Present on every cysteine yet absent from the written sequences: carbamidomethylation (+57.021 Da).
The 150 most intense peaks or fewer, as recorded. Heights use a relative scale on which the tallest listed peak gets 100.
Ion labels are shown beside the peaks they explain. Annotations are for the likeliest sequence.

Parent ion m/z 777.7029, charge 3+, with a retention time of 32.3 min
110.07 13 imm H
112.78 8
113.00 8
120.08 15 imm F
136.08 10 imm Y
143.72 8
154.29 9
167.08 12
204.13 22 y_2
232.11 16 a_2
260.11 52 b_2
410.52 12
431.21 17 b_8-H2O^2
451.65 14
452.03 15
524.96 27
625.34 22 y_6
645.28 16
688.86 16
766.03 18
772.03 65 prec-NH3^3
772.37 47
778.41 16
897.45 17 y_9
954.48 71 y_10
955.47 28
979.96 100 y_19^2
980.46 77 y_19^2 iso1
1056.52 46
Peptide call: QMLPGHSQYSFTGGSQGNHLGK
Posterior probability: 0.90
Chemical formula: C100H151N31O32S; Monoisotopic mass: 2330.0862 Da; Mass error: +0.3 ppm; Matched intensity: 62%; Cleavages seen: 6 of 21; From protein: Storkhead-box protein 1 (STOX1, Q6ZVD7)

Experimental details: The sample was prepared from Homo sapiens. Protein digestion was performed with trypsin. Peptide fragmentation: HCD.